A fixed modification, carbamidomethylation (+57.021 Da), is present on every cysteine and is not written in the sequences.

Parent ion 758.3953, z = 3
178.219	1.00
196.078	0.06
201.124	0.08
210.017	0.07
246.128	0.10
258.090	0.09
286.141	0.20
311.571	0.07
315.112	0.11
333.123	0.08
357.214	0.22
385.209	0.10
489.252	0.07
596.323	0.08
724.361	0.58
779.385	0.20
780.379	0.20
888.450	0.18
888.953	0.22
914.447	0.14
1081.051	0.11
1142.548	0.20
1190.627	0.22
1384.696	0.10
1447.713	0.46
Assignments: no assignments
Proposed sequence: no peptide assigned
Observed mass: 2272.164 Da

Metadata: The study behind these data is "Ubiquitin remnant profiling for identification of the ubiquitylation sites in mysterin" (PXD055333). The specimen is from Homo sapiens. Experimental condition: strain: HEK293T; material: cells; extract: K-ε-GG ubiquitin remnant peptide enrichment. Digestion: trypsin. The instrument in this experiment was Orbitrap Fusion Lumos; ions were fragmented by HCD.